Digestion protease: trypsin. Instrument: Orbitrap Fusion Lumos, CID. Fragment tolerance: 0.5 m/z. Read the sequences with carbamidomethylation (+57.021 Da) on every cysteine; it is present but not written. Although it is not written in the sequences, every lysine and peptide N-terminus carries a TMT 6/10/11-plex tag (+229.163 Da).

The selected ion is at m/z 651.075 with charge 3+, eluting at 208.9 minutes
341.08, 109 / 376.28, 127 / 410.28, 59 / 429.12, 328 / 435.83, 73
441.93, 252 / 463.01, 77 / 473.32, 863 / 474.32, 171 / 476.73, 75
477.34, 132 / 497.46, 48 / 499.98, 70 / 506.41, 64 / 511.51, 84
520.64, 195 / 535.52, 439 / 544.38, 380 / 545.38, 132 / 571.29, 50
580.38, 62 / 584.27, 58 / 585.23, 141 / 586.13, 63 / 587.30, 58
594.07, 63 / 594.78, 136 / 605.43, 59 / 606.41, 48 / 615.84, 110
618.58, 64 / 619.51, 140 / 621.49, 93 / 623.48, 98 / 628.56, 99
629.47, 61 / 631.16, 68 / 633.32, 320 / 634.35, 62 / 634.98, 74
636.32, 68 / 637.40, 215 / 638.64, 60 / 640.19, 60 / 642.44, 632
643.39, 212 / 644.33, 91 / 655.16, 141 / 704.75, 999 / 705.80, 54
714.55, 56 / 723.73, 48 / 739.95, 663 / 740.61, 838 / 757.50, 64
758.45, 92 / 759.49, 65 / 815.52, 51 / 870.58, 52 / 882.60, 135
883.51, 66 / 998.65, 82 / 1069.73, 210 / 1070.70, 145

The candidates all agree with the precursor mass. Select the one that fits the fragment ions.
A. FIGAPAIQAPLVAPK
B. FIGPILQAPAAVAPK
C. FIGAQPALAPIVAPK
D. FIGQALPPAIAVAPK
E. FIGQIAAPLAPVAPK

It's B: FIGPILQAPAAVAPK. For the b and y ions, the match counts are 6 for A, 12 for B, 6 for C, 6 for D and 8 for E.

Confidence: 99%
Fragment ions:
m/z 376.28: y1
m/z 441.93: y7²⁺
m/z 473.32: y2
m/z 474.32: y2 isotope
m/z 477.34: y8²⁺
m/z 499.98: b7²⁺
m/z 535.52: b8²⁺
m/z 544.38: y3
m/z 545.38: y3 isotope
m/z 619.51: b10²⁺
m/z 655.16: b11²⁺
m/z 704.75: b12²⁺
m/z 714.55: y5
m/z 739.95: b13²⁺
m/z 757.50: b5
m/z 870.58: b6
m/z 882.60: y7
m/z 883.51: y7 isotope
m/z 998.65: b7
m/z 1069.73: b8
m/z 1070.70: b8 isotope